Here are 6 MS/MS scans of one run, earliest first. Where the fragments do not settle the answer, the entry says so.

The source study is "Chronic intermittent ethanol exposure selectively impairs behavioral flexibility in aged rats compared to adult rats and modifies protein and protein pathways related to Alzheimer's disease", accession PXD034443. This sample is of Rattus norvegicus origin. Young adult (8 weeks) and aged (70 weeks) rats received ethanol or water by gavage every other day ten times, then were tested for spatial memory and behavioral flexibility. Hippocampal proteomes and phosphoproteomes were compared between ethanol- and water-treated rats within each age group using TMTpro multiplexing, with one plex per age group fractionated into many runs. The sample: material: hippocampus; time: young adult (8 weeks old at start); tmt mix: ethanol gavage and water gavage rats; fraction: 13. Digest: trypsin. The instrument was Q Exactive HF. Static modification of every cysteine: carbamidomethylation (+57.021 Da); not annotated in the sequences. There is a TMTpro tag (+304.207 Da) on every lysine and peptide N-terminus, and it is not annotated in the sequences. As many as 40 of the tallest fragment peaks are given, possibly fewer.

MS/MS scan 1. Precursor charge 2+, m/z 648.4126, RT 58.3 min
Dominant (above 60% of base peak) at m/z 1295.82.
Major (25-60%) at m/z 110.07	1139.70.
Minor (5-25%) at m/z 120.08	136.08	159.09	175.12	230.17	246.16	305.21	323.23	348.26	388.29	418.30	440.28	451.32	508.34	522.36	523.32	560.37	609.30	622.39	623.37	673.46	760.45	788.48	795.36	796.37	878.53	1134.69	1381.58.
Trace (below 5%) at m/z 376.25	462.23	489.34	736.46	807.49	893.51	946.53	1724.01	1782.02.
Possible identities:
* ALAVEGK [possible]
Labelled peaks: 1295.82: parent; 451.32: y1; 508.34: y2; 788.48: b5; 305.21: whole tag; 560.37: b3; 348.26: a1; 489.34: b2; 376.25: b1; 736.46: y4; 807.49: y5

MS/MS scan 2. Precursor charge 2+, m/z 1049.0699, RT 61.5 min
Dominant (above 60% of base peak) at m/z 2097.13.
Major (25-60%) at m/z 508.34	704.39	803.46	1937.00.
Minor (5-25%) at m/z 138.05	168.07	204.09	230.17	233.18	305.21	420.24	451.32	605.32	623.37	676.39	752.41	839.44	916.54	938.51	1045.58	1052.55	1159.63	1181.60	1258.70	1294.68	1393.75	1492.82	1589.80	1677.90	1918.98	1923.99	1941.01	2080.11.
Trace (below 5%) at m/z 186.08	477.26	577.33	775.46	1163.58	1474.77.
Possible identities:
* DGQVVLENVSEDGK [confident]
Error: +0.3 ppm
Cleavages seen: 13 of 13
Labelled peaks: 2097.13: parent; 803.46: b5; 704.39: b4; 508.34: y2; 839.44: y5; 605.32: b3; 916.54: b6; 1294.68: y9; 1045.58: b7; 420.24: b1; 1159.63: b8; 1052.55: y7; 1181.60: y8; 1393.75: y10; 1258.70: b9; 1589.80: b12; 623.37: y3; 938.51: y6; 1677.90: y13; 451.32: y1; 305.21: whole tag; 676.39: a4; 752.41: y4; 1492.82: y11; 775.46: a5; 577.33: a3; 1163.58: y8-H2O; 477.26: b2; 1474.77: b11

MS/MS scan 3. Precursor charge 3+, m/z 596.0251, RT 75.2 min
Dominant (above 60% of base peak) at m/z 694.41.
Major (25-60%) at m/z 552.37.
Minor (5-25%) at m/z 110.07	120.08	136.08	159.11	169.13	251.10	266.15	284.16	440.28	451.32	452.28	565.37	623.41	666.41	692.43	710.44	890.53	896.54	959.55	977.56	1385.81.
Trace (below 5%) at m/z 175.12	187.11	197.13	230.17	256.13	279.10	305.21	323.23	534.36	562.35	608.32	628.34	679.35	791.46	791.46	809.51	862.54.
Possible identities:
* FLEPVSVSATK [confident]
Error: +0.1 ppm
Cleavages seen: 10 of 10
Labelled peaks: 694.41: b3; 552.37: y2; 710.44: y4; 451.32: y1; 266.15: internal PVS-H2O; 959.55: b6-H2O; 565.37: b2; 890.53: b5; 623.41: y3; 452.28: b1; 120.08: immonium F; 169.13: internal PV-CO; 977.56: b6; 159.11: internal VS-CO; 692.43: y4-H2O; 666.41: a3; 284.16: internal PVS; 896.54: y6; 534.36: y2-H2O; 305.21: whole tag; 187.11: internal VS; 791.46: b4; 862.54: a5; 197.13: internal PV; 809.51: y5

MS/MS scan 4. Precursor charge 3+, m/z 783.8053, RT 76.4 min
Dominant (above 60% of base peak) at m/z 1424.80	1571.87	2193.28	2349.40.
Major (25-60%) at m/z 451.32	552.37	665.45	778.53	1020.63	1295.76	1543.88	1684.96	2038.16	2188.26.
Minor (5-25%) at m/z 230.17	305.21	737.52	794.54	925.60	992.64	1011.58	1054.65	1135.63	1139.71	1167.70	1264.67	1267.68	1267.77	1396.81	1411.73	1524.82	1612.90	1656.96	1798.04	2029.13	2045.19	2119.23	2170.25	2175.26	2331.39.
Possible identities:
* KGPEFQEFLLTK [confident]
Error: +0.6 ppm
Cleavages seen: 10 of 11
Labelled peaks: 1424.80: b7; 1571.87: b8; 2349.40: parent; 1684.96: b9; 552.37: y2; 665.45: y3; 1295.76: b6; 451.32: y1; 778.53: y4; 1543.88: a8; 1020.63: b4; 1167.70: b5; 1798.04: b10; 925.60: y5; 737.52: b1; 1396.81: a7; 1267.77: a6; 1054.65: y6; 1612.90: y11; 1139.71: a5; 794.54: b2; 305.21: whole tag; 1656.96: a9; 992.64: a4

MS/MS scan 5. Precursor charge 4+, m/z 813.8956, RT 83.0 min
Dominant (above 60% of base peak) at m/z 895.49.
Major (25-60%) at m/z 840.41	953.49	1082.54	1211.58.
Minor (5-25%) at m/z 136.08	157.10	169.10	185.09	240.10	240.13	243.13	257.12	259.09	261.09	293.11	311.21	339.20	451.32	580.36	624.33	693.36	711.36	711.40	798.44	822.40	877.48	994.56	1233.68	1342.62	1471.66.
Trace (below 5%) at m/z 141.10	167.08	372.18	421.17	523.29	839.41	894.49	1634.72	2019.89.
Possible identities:
* SMTSELEEMEYEQQPAAVPSMEK [confident]
Error: -0.0 ppm
Cleavages seen: 17 of 22
Labelled peaks: 895.49: y5; 840.41: b5; 953.49: b6; 1211.58: b8; 1082.54: b7; 451.32: y1; 798.44: y4; 580.36: y2; 240.13: internal PAA; 711.40: y3; 1471.66: b10; 822.40: b5-H2O; 624.33: b3; 1342.62: b9; 136.08: immonium Y; 169.10: internal PA; 185.09: internal PS; 693.36: b4-H2O; 259.09: internal EE; 1233.68: y9; 261.09: internal EM; 877.48: y5-H2O; 711.36: b4; 994.56: y6; 257.12: internal QQ; 157.10: internal PS-CO; 243.13: internal EL; 339.20: internal PAAV; 293.11: internal EY; 523.29: b2; 2019.89: b14; 167.08: internal PS-H2O; 141.10: internal PA-CO; 421.17: internal YEQ; 372.18: internal ELE; 1634.72: b11

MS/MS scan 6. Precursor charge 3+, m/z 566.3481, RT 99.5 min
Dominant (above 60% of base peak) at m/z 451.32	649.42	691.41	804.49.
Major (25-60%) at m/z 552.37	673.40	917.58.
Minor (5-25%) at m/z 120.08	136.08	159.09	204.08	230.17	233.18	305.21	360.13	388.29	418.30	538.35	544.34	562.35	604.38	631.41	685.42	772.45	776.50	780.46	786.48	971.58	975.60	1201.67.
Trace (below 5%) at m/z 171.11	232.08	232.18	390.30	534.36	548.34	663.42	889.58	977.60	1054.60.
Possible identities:
* LWSLLMPTK [confident]
Error: -1.1 ppm
Cleavages seen: 8 of 8
Labelled peaks: 649.42: y3; 804.49: b4; 451.32: y1; 691.41: b3; 673.40: b3-H2O; 552.37: y2; 917.58: b5; 786.48: b4-H2O; 418.30: b1; 305.21: whole tag; 776.50: a4; 604.38: b2; 780.46: y4; 631.41: y3-H2O; 159.09: immonium W; 889.58: a5; 663.42: a3; 390.30: a1; 534.36: y2-H2O